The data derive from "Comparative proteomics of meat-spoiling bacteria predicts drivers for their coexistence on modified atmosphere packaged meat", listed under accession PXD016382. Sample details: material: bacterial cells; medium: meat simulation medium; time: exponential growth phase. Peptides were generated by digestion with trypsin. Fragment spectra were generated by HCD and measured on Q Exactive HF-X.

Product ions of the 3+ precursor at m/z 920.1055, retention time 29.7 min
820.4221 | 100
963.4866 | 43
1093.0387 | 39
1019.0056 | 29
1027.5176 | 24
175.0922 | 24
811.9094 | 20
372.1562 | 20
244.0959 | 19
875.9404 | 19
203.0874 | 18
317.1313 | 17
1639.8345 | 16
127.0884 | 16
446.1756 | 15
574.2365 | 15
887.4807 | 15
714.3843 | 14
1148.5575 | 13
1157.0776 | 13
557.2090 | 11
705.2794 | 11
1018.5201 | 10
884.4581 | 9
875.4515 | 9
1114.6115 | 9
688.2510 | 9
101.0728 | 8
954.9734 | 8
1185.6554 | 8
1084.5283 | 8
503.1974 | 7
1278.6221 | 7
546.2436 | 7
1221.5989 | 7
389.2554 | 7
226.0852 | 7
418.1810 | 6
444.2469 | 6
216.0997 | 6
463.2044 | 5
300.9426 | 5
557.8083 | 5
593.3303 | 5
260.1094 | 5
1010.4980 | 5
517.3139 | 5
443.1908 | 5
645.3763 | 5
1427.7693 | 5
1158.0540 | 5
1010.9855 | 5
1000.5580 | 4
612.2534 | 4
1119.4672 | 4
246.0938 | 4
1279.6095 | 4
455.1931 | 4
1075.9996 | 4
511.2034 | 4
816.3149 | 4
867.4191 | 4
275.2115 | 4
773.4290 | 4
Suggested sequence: AMNEQMQSAQPDNQANINQQQNKK
Confidence: confident, 99%
Modifications: none; Calculated monoisotopic mass: 2757.2559 Da; Backbone bonds with an ion: 18 of 23
Assignments:
820.4221 | 100 (y_14++)
963.4866 | 43 (y_17++)
1093.0387 | 39 (y_19++)
1019.0056 | 29 (y_18-NH3++)
1027.5176 | 24 (y_18++)
175.0922 | 24 (a_2)
811.9094 | 20 (y_14-NH3++)
372.1562 | 20 (internal NEQ)
244.0959 | 19 (internal NE)
875.9404 | 19 (y_15-NH3++)
203.0874 | 18 (b_2)
317.1313 | 17 (b_3)
1639.8345 | 16 (y_14)
127.0884 | 16 (none)
446.1756 | 15 (b_4)
574.2365 | 15 (b_5)
887.4807 | 15 (y_7)
714.3843 | 14 (y_12++)
1148.5575 | 13 (y_20-NH3++)
1157.0776 | 13 (y_20++)
557.2090 | 11 (b_5-NH3)
705.2794 | 11 (b_6)
1018.5201 | 10 (y_18-H2O++)
884.4581 | 9 (y_15++)
875.4515 | 9 (y_15-H2O++)
1114.6115 | 9 (y_9)
688.2510 | 9 (b_6-NH3)
101.0728 | 8 (imm(Q))
954.9734 | 8 (y_17-NH3++)
1185.6554 | 8 (y_10)
1084.5283 | 8 (y_19-NH3++)
503.1974 | 7 (internal MNEQ)
1278.6221 | 7 (y_22++)
546.2436 | 7 (a_5)
1221.5989 | 7 (y_21++)
389.2554 | 7 (y_3)
226.0852 | 7 (internal NE-H2O)
418.1810 | 6 (a_4)
444.2469 | 6 (y_7++)
216.0997 | 6 (internal QS)
463.2044 | 5 (none)
300.9426 | 5 (none)
557.8083 | 5 (y_9++)
593.3303 | 5 (y_10++)
260.1094 | 5 (internal QM)
1010.4980 | 5 (none)
517.3139 | 5 (y_4)
443.1908 | 5 (none)
645.3763 | 5 (y_5)
1427.7693 | 5 (none)
1158.0540 | 5 (none)
1010.9855 | 5 (none)
1000.5580 | 4 (y_8)
612.2534 | 4 (none)
1119.4672 | 4 (b_10)
246.0938 | 4 (internal MN)
1279.6095 | 4 (none)
455.1931 | 4 (internal QPDN)
1075.9996 | 4 (none)
511.2034 | 4 (none)
816.3149 | 4 (b_7-NH3)
867.4191 | 4 (none)
275.2115 | 4 (y_2)
773.4290 | 4 (y_6)